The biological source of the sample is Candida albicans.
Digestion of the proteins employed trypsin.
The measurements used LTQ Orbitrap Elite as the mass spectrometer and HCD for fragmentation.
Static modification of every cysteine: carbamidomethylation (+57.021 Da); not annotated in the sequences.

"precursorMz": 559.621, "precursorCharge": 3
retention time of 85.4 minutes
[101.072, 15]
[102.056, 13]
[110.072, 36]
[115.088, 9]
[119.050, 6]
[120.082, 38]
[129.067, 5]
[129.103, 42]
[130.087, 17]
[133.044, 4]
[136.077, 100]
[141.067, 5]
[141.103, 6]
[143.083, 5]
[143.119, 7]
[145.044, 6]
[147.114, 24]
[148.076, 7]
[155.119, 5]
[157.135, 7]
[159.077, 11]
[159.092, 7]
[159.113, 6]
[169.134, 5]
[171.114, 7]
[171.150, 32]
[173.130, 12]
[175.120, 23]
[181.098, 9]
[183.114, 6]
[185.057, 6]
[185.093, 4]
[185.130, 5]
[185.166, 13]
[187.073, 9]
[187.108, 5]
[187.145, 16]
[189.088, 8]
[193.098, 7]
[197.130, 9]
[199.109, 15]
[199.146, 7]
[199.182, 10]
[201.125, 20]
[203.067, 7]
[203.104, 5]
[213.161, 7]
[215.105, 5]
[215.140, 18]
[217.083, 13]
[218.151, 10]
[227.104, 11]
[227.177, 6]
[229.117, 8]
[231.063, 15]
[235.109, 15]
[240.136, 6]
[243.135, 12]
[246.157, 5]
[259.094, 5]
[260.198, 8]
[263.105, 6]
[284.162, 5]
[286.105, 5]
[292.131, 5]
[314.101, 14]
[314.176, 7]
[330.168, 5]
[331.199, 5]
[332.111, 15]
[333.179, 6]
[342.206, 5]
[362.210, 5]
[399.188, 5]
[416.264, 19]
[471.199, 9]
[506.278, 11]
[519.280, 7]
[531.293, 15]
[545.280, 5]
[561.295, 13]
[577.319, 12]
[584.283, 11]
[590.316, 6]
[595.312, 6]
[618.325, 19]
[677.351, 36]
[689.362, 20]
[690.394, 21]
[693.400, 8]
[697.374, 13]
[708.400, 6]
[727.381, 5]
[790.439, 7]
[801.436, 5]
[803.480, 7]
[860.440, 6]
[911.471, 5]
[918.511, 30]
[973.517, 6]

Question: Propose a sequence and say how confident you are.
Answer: GFHELLYQASN(deam)GLAR
Conf.: high

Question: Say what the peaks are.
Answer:
ion	m/z
y1	175.120
y2	246.157
y4	416.264
y5	531.293
y6	618.325
y7	689.362
b4	471.199
b5	584.283
b6	697.374
b7	860.440
y11-NH3++	595.312
imm(Q)	101.072
imm(E)	102.056
imm(H)	110.072
imm(F)	120.082
imm(Y)	136.077